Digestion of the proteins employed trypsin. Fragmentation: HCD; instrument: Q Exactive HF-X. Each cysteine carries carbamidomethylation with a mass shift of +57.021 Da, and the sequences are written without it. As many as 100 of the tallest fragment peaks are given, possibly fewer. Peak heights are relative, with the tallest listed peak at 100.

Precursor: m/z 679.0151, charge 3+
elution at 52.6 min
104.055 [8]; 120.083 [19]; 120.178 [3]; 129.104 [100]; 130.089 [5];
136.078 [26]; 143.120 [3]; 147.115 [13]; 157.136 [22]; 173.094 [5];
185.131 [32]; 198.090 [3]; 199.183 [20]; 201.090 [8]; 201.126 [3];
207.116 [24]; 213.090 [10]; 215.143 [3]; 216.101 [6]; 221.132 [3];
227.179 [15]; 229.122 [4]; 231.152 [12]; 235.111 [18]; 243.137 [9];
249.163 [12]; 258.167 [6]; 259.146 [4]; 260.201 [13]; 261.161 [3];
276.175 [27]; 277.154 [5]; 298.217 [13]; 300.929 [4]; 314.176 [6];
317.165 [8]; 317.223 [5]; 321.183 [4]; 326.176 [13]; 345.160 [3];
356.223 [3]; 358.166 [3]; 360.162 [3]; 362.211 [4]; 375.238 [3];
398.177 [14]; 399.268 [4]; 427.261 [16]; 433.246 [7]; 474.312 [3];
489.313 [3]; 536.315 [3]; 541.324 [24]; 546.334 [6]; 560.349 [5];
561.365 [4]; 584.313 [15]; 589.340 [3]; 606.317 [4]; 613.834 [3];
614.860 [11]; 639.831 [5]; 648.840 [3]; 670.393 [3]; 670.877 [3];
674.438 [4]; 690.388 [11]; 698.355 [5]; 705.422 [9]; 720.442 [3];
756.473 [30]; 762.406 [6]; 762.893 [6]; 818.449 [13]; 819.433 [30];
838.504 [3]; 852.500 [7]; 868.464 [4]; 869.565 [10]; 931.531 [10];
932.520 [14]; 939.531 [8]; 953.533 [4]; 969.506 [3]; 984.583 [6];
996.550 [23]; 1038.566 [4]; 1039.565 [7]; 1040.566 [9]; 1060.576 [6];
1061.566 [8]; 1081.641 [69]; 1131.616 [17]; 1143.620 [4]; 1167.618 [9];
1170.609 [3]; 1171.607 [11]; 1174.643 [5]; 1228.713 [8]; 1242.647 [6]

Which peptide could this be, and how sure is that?
SFYILDEPTTGLHADDIK
ID confidence: 0.99
Competing matches: none

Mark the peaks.
120.083: imm F
129.104: y1-H2O
130.089: y1-NH3
136.078: imm Y
147.115: y1
207.116: a2
235.111: b2
260.201: y2
358.166: int(LDE)
398.177: b3
584.313: y11^2
639.831: y12-H2O^2
648.840: y12^2
698.355: y6
762.893: y14^2
819.433: y15^2
868.464: y8
969.506: y9
1167.618: y11
Probably mixed in: LLAELQTDVSLR, 2+, precursor 679.40. Ions: b2 227.179, b3 298.217, y3 375.238, b4 427.261, y4 474.312, y5 589.340, y6 690.388, y7 818.449, y8 931.531, y9 1060.576, y10 1131.616